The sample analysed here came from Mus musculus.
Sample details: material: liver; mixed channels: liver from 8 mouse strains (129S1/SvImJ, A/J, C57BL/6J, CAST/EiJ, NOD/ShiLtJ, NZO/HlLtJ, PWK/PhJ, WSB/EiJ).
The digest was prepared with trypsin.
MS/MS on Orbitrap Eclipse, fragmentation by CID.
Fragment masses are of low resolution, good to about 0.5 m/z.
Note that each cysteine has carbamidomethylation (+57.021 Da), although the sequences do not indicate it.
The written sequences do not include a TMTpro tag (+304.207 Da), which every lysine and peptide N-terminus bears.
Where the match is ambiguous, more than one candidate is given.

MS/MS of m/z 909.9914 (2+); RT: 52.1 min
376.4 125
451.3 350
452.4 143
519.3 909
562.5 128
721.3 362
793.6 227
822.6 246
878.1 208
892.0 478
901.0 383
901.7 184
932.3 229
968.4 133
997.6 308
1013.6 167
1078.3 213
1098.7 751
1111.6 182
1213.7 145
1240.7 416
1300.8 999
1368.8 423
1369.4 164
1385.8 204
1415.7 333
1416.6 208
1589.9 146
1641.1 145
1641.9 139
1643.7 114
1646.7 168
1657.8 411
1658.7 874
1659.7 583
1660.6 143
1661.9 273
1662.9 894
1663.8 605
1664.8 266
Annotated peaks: y_1 = 451.3 | y_4 = 822.6 | y_6 = 1098.7 | y_7 = 1213.7 | y_8 = 1300.8 | y_9 = 1415.7 | b_2 = 519.3 | b_4 = 721.3 | b_6 = 997.6 | b_7 = 1111.6 | b_8 = 1240.7 | b_9 = 1368.8 | y_2-17 = 562.5 | a_1 = 376.4 | p-18^2 = 901.0 | y_1+i = 452.4 | y_9+i = 1416.6
Top candidate: VDSDLYNEQK, high
Modified residues: only the fixed ones | Calculated mass: 1817.9656 Da | Share of listed intensity explained: 48% | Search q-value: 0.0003 | From protein: Interferon gamma inducible protein 47 (Ifi47, Q99M59)